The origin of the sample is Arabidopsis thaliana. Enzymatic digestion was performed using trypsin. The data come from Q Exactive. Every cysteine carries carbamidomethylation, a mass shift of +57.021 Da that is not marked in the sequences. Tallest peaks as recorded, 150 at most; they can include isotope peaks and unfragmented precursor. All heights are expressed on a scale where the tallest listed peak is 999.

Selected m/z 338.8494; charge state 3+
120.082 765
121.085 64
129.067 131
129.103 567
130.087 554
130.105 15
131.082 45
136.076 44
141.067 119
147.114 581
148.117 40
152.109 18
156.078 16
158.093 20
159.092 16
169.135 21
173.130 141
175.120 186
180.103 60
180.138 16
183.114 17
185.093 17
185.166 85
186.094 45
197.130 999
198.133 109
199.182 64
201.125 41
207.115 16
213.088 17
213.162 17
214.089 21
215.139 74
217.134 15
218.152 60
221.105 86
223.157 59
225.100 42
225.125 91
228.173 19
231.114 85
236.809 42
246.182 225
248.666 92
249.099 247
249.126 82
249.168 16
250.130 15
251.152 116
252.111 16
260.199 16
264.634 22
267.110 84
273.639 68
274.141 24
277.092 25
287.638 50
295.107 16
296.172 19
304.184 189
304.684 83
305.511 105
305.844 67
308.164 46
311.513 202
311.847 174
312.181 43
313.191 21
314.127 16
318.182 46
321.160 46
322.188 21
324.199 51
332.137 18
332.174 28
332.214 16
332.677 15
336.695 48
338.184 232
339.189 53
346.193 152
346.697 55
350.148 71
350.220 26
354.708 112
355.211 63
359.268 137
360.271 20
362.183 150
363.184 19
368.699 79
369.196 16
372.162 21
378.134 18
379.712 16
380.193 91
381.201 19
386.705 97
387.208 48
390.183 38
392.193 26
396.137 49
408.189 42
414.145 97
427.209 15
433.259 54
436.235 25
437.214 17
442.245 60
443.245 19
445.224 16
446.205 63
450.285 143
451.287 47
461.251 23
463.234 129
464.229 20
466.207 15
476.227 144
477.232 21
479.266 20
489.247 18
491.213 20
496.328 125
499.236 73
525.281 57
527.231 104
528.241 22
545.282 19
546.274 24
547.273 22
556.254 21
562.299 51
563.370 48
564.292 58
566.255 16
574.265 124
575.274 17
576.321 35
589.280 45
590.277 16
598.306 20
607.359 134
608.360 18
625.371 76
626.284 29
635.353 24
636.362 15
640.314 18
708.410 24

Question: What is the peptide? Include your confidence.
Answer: ELM(ox)EHLVK
Est. probability: 99%

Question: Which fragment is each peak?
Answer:
129.10: y(1)-H2O
130.09: y(1)-NH3
130.11: y(1)-H2O isotope
147.11: y(1)
148.12: y(1) isotope
180.14: y(3) 2+
215.14: a(2)
225.13: b(2)-H2O
228.17: y(2)-H2O
246.18: y(2)
248.67: y(4) 2+
249.17: y(4) 2+ isotope
304.18: y(5)-H2O 2+
304.68: y(5)-H2O 2+ isotope
313.19: y(5) 2+
350.22: internal HLV
354.71: y(6)-CH4SO 2+
355.21: y(6)-CH4SO 2+ isotope
359.27: y(3)
360.27: y(3) isotope
362.18: a(3)
363.18: a(3) isotope
372.16: b(3)-H2O
380.19: internal EHL
386.71: y(6) 2+
387.21: y(6) 2+ isotope
396.14: internal M(ox)EH-H2O
414.15: internal M(ox)EH
479.27: internal EHLV
496.33: y(4)
527.23: internal LM(ox)EH
607.36: y(5)-H2O
608.36: y(5)-H2O isotope
625.37: y(5)
708.41: y(6)-CH4SO